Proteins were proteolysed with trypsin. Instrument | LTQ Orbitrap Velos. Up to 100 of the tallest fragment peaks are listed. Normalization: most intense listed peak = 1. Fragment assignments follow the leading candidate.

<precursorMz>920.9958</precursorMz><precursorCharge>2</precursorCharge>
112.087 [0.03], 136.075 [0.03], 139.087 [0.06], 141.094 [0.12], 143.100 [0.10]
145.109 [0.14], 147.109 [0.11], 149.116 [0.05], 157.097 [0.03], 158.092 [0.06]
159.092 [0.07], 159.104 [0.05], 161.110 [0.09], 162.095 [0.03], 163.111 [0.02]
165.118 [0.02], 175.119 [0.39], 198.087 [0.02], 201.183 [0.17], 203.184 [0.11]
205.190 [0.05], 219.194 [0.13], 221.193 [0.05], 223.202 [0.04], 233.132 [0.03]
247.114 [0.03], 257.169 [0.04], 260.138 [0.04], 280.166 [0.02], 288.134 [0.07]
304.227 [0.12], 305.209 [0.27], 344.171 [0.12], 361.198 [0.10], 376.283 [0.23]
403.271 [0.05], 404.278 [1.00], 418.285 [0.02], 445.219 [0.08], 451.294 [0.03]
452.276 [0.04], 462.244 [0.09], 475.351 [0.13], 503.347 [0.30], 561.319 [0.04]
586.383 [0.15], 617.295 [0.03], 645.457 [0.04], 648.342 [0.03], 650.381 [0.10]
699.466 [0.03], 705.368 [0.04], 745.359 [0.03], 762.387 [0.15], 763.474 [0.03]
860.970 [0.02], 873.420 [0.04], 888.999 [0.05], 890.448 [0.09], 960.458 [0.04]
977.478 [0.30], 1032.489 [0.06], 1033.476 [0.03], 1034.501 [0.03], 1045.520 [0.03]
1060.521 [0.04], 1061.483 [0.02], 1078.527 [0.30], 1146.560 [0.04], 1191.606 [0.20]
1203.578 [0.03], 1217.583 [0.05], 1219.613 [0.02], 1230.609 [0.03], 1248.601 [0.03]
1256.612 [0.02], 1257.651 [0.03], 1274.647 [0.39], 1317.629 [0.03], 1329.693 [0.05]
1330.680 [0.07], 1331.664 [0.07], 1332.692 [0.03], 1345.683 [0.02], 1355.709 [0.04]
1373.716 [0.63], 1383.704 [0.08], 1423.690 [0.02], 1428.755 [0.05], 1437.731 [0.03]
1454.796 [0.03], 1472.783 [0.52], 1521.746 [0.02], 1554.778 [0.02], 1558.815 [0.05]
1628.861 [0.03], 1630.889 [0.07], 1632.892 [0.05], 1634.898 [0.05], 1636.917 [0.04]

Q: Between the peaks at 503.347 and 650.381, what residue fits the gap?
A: The residue matching the gap of 147.034 is methionine (M) with oxidation, residue mass 147.035.

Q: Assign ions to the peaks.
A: 175.119 y1 +R, 361.198 y2 +W, 462.244 y3 +T, 561.319 y4 +V, 648.342 y5 +S, 705.368 y6 +G, 762.387 y7 +G, 890.448 y8 +Q, 977.478 y9 +S, 1078.527 y10 +T, 1191.606 y11 +I, 1437.731 y13 +VM[+15.9949], 404.278 b1 +[+304.2054]-V, 503.347 b2 +V, 650.381 b3 +M[+15.9949], 763.474 b4 +I, 158.092 y1-NH3, 344.171 y2-NH3, 445.219 y3-NH3, 745.359 y7-NH3, 873.420 y8-NH3, 960.458 y9-NH3, 1060.521 y10-H2O, 1061.483 y10-NH3, 1274.647 y12-CH4SO, 1373.716 y13-CH4SO, 586.383 b3-CH4SO, 699.466 b4-CH4SO, 376.283 a1, 475.351 a2, 888.999 precursor-CH4SO++, 260.138 TW-CO internal, 288.134 TW internal, 112.087 imm R-NH3, 159.092 imm W

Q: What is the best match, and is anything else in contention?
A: [+304.2054]-VVM[+15.9949]ITSQGGSVTWR
Match probability: 99%

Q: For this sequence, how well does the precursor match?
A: The calculated value is m/z 920.9983, and the resulting error is -2.7 ppm.